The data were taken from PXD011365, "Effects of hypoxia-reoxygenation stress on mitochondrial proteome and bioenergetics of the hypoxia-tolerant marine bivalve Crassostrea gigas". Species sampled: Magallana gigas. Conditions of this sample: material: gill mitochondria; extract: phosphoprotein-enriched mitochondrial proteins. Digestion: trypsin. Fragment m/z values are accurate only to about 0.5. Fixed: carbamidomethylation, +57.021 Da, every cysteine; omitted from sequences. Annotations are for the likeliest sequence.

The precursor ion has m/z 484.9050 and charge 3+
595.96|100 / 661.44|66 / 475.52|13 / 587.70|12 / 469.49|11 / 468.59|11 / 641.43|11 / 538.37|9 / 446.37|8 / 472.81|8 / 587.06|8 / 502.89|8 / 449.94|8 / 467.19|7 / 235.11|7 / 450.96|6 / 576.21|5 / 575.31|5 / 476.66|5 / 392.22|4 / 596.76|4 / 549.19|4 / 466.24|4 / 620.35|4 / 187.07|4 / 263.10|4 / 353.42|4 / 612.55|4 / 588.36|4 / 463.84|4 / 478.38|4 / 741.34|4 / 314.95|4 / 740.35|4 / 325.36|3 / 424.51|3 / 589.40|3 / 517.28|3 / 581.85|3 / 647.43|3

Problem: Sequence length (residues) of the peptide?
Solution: Its length is 12 residues.

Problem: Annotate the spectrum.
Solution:
  235.11 a2
  263.10 b2
  446.37 y7²⁺ or b8²⁺
  502.89 y8²⁺
  538.37 y9²⁺
  595.96 y10²⁺
  661.44 y11²⁺

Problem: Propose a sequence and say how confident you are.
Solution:
- MMDALIESCVKR	0.99

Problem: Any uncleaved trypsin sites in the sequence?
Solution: The count is 1, after K11.